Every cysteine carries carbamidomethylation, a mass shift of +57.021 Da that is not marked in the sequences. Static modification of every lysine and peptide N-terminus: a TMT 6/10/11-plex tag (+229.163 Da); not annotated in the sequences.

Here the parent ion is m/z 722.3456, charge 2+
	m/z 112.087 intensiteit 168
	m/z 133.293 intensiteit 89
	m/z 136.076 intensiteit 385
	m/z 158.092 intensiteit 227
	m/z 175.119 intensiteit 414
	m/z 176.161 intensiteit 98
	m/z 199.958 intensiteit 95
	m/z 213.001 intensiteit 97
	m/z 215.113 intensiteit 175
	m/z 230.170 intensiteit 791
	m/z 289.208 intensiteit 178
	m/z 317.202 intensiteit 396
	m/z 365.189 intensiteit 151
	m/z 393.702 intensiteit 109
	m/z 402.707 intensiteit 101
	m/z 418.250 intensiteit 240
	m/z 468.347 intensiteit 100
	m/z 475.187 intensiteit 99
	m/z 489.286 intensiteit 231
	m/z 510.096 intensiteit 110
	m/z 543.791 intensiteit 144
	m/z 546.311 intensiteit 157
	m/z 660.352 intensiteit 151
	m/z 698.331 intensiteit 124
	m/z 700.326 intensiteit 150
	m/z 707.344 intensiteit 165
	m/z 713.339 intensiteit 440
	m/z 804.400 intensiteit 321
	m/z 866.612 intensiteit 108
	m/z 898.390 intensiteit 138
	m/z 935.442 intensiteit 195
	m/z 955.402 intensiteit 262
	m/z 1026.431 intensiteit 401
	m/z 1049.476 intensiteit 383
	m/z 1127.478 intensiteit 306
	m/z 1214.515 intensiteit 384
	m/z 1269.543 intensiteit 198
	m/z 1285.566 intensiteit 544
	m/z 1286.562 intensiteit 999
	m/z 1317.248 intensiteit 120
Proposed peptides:
- STAGGGSGMGGYGR 99%
Elemental formula: C55[13C]4H95N18[15N]O21S | Share of listed intensity explained: 60% | Cleavages seen: 9 of 13 | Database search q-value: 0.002 | Precursor neutral mass: 1442.677 Da | Cleavage: one end was not made by the enzyme
Explained peaks:
ion	m/z
imm R-17	112.087
imm Y	136.076
y1-17	158.092
y1	175.119
y2-17	215.113
intact tag	230.170
a1	289.208
b1	317.202
b2	418.250
b3	489.286
b4	546.311
b6	660.352
prec-18^2	713.339
b8	804.400
y10	898.390
b9	935.442
y11	955.402
y12	1026.431
b11	1049.476
y13	1127.478

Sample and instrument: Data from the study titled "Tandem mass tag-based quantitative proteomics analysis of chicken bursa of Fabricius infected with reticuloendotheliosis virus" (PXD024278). The sample material stems from Gallus gallus. Sample conditions: strain: specific-pathogen-free chicken; material: bursa of Fabricius; fraction: 8. Proteins were cut into peptides with trypsin. MS instrument: Q Exactive Plus | fragmentation: HCD.